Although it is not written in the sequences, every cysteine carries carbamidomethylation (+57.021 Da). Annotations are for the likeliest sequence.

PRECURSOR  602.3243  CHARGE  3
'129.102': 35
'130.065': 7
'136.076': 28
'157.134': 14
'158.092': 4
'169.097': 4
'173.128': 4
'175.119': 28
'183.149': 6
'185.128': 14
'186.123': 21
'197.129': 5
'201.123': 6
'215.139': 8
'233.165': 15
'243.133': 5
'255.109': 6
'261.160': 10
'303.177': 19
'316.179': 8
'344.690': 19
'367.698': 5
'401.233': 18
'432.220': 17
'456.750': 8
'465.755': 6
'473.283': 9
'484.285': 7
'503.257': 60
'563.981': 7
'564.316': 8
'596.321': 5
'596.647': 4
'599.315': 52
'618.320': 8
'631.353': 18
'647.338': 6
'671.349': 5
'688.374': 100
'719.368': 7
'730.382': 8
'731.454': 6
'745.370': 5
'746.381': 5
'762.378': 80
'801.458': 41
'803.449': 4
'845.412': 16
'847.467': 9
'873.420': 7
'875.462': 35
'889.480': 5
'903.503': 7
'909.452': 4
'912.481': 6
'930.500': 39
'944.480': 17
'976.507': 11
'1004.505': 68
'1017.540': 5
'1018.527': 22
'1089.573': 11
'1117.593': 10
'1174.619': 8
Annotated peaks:
* 136.076 = immonium Y
* 158.092 = y1-NH3
* 175.119 = y1
* 186.123 = internal GK
* 215.139 = internal IE-CO
* 243.133 = internal IE
* 255.109 = b2-NH3
* 303.177 = y3
* 316.179 = y6^2+
* 344.690 = y7^2+
* 401.233 = y8^2+
* 432.220 = y4
* 456.750 = y9-H2O^2+
* 465.755 = y9^2+
* 484.285 = b4
* 503.257 = y5
* 563.981 = y15^3+
* 564.316 = y15^3+ isotope
* 596.321 = parent-H2O^3+
* 596.647 = parent-NH3^3+
* 599.315 = b5
* 631.353 = y6
* 671.349 = y7-NH3
* 688.374 = y7
* 762.378 = b6
* 801.458 = y8
* 847.467 = a7
* 875.462 = b7
* 912.481 = y9-H2O
* 930.500 = y9
* 976.507 = a8
* 1004.505 = b8
* 1117.593 = b9
* 1174.619 = b10
Putative IDs:
1. DRVLDYIEIGKAEGAR (confidence 99%)
Modified residues: none | Precursor error: +1.7 ppm | Backbone bonds with an ion: 12 of 15 | Protein's organism: Frankia alni | Measured neutral mass: 1803.951 Da | Order not fixed by the main ion series: R2-L4, G14-A15

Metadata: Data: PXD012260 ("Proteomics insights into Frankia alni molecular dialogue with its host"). The sample was prepared from Frankia alni ACN14a. The sample: strain: ACN14a. Enzyme: trypsin. MS/MS acquired on Q Exactive.